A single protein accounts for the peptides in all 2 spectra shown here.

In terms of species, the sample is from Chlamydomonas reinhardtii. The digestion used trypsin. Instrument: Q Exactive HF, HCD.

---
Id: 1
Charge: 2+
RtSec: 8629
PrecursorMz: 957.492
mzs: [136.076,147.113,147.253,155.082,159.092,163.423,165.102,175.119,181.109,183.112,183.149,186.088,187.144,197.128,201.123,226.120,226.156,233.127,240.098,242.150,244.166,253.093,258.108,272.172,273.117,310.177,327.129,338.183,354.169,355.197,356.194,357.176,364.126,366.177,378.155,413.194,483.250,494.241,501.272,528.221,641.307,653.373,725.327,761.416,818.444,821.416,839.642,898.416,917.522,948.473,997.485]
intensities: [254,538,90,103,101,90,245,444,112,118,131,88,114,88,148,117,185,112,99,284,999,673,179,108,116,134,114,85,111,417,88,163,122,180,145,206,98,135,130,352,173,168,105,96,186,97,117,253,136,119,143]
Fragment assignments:
mz,ion
244.166,y2
253.093,internal-HD
147.113,y1
355.197,y3-H2O
528.221,b4
242.150,internal-LQ
898.416,b7
413.194,b3
818.444,y7
226.156,y2-H2O
366.177,internal-HDL
258.108,internal-QE
641.307,b5
357.176,internal-DLQ
997.485,b8
917.522,y8
494.241,internal-QHDL
501.272,y4
948.473,parent-H2O++
240.098,internal-QE-H2O
483.250,y4-H2O
761.416,y6
Best match: FQHDLQEVVGFLQEPK - 99%

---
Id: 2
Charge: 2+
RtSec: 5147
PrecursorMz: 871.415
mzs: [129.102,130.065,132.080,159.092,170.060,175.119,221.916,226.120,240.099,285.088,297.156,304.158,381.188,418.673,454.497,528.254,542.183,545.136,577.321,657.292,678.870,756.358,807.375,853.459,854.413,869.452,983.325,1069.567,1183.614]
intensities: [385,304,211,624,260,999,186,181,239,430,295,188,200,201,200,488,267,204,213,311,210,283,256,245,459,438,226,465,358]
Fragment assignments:
mz,ion
175.119,y1
159.092,immonium W
528.254,y4
1069.567,y9
869.452,y7
1183.614,y10
657.292,y5
756.358,y6
542.183,b4-NH3
304.158,y2
Best match: WDEQNSLLVESHER - 99%

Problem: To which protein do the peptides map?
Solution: Uncharacterized protein (CHLRE_04g217914v5, A0A2K3DTF4).

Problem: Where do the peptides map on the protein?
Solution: WDEQNSLLVESHER (767-780), FQHDLQEVVGFLQEPK (1021-1036).

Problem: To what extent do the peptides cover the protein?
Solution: Coverage: 30 of 1316 residues, 2%.